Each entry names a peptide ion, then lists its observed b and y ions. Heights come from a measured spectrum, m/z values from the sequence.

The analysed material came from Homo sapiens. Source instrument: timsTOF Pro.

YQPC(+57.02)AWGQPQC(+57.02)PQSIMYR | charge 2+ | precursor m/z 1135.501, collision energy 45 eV
469.223 85 y(3)
620.250 85 b(5)
669.339 100 y(5)
806.329 43 b(6)
894.450 31 y(7)
991.409 51 b(8)
1054.481 92 y(8)
1279.592 67 y(10)

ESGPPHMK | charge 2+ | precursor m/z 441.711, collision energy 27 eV
274.103 69 b(3)
371.156 100 b(4)
415.212 60 y(3)
468.209 39 b(5)
512.265 48 y(4)
609.318 60 y(5)
666.339 46 y(6)
736.308 65 b(7)
753.371 73 y(7)

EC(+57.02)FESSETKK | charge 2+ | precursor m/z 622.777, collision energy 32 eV
275.208 34 y(2)
592.330 100 y(5)
679.362 17 y(6)
808.405 58 y(7)
955.473 37 y(8)
1115.504 64 y(9)

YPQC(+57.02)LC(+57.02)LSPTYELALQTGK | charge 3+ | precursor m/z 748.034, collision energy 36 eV
261.123 63 b(2)
305.182 43 y(3)
389.182 58 b(3)
433.241 56 y(4)
546.325 33 y(5)
610.830 69 y(11)²⁺
617.362 37 y(6)
662.297 64 b(5)
730.446 90 y(7)
790.903 89 y(14)²⁺
822.327 87 b(6)
859.488 100 y(8)
935.411 60 b(7)
1022.443 46 b(8)
1022.552 46 y(9)
1123.599 48 y(10)
1220.544 20 b(10)
1220.652 28 y(11)